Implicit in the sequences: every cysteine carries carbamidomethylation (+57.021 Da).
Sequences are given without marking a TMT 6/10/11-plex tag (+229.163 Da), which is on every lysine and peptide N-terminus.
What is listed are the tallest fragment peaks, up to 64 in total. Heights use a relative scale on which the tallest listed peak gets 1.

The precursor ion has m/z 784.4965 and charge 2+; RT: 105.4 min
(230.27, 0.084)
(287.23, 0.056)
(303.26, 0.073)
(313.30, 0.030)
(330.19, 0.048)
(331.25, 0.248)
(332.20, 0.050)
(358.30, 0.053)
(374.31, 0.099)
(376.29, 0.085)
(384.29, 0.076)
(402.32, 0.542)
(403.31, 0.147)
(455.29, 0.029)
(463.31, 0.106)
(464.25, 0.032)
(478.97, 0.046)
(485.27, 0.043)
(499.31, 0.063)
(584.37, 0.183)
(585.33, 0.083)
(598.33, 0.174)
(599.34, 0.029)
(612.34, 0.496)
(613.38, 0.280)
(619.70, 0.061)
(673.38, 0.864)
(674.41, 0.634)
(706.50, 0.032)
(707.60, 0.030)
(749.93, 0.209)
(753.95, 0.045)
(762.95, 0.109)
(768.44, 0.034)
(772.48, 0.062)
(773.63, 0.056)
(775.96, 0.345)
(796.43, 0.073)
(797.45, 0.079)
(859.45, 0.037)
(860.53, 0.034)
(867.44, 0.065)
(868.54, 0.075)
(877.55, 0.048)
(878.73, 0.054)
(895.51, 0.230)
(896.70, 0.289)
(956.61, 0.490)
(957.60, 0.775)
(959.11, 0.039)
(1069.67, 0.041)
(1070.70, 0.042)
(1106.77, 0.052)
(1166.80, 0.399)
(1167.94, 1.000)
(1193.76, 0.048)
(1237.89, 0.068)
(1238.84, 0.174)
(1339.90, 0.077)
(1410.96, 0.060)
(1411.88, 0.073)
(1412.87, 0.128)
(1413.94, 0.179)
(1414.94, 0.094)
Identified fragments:
m/z 303.26: a1
m/z 331.25: b1
m/z 358.30: y1-H2O
m/z 374.31: a2
m/z 376.29: y1
m/z 384.29: b2-H2O
m/z 402.32: b2
m/z 403.31: b2 13C
m/z 463.31: y2
m/z 464.25: y2 13C
m/z 478.97: y7++
m/z 499.31: b3
m/z 584.37: a4
m/z 612.34: b4
m/z 673.38: y4
m/z 768.44: a6
m/z 772.48: y5
m/z 775.96: parent-H2O++
m/z 796.43: b6
m/z 859.45: y6
m/z 877.55: b7-H2O
m/z 895.51: b7
m/z 956.61: y7
m/z 1069.67: y8
m/z 1166.80: y9
m/z 1237.89: y10
Interpretation: TAPLPSVPLSK (confidence 0.99)
Mods: only the fixed ones | Elemental formula: C67[13C]8H128N14[15N]2O19 | Mass error: +2.1 ppm | Matched intensity: 48% | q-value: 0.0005 | Measured neutral mass: 1566.978 Da

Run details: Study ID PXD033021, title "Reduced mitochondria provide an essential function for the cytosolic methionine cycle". This sample is of Paratrimastix pyriformis origin. Experimental condition: material: cells; tmt channels: differential centrifugation subcellular fractions (LOPIT). The peptides result from digestion with trypsin. Measured on Orbitrap Fusion (CID). Fragment m/z values are accurate only to about 0.5.